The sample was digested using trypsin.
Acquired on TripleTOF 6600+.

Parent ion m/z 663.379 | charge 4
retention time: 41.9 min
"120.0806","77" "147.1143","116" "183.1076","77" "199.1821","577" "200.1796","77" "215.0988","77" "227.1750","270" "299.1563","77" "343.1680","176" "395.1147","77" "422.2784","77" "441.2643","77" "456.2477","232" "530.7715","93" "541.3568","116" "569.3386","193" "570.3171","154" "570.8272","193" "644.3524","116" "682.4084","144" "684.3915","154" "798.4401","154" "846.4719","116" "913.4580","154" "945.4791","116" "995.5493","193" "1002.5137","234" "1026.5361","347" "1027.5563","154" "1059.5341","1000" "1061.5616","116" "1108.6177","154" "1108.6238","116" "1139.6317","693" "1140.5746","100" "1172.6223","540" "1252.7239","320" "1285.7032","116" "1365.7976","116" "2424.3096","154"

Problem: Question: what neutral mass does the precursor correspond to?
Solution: It comes to 2649.487 Da, via (m/z − 1.00728) × 4.

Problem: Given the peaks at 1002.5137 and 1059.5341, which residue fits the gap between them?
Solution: They sit 57.0204 apart, and that matches glycine (G) (residue mass 57.0215).

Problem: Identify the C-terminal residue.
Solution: Lysine, written K.

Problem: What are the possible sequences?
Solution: LIDNLLDKVDLLIIGGGM[+15.9949]AFTFKK
Match confidence: firm, 99%

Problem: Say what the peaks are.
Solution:
- y1, 147.1143
- y3, 422.2784
- y8, 945.4791
- y9, 1002.5137
- y10, 1059.5341
- y11, 1172.6223
- y12, 1285.7032
- y22, 2424.3096
- y23^3, 846.4719
- b2, 227.1750
- b4, 456.2477
- b5, 569.3386
- b6, 682.4084
- b10, 1139.6317
- b10^2, 570.3171
- b11, 1252.7239
- b12, 1365.7976
- y11-64, 1108.6177
- a2, 199.1821
- immonium F, 120.0806

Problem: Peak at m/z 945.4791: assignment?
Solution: That peak, m/z 945.4791, is y8: the last 8 residues (GMAFTFKK), charge 1+.